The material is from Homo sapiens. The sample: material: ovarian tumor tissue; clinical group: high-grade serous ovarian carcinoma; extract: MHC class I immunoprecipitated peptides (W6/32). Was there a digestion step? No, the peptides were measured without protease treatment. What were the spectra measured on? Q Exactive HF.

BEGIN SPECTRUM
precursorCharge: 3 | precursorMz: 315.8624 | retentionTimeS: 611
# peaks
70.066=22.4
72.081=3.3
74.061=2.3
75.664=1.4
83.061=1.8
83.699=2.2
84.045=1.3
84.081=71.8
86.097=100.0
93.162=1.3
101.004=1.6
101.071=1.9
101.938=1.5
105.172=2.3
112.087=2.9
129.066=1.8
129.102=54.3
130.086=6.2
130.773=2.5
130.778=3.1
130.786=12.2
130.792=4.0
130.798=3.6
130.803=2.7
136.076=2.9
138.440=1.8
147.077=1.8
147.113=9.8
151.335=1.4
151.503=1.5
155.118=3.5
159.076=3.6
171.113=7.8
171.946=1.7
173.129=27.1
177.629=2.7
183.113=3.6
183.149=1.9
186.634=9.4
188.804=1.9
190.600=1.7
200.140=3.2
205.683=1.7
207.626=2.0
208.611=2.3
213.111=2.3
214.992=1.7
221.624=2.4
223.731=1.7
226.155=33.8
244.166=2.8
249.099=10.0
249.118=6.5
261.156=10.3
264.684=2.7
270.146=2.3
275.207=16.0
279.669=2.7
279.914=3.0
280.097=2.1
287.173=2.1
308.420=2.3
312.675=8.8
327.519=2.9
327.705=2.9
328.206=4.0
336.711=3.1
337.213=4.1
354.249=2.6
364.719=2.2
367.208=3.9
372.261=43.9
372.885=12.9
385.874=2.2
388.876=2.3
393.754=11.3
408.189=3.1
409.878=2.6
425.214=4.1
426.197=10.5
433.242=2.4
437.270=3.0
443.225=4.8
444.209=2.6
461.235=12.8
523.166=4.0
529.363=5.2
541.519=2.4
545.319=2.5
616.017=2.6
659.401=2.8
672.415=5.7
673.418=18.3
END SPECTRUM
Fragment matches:
147.113,y1
74.061,y1²⁺
275.207,y2
372.261,y3
186.634,y3²⁺
200.140,b2
287.173,b3
461.235,b5
129.102,y1-H2O
130.086,y1-NH3
354.249,y3-H2O
364.719,y7-H2O²⁺
183.113,b2-NH3
270.146,b3-NH3
443.225,b5-H2O
444.209,b5-NH3
433.242,a5
70.066,imm P
84.081,imm K-NH3
86.097,imm L/I
Proposed peptide: KASSSLPKK
Confidence: secure
Molecular formula: C41H76N12O13; Calculated monoisotopic mass: 944.5655 Da; Bond coverage: 6 of 8; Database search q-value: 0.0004; Stretches of unproven order: K1-A2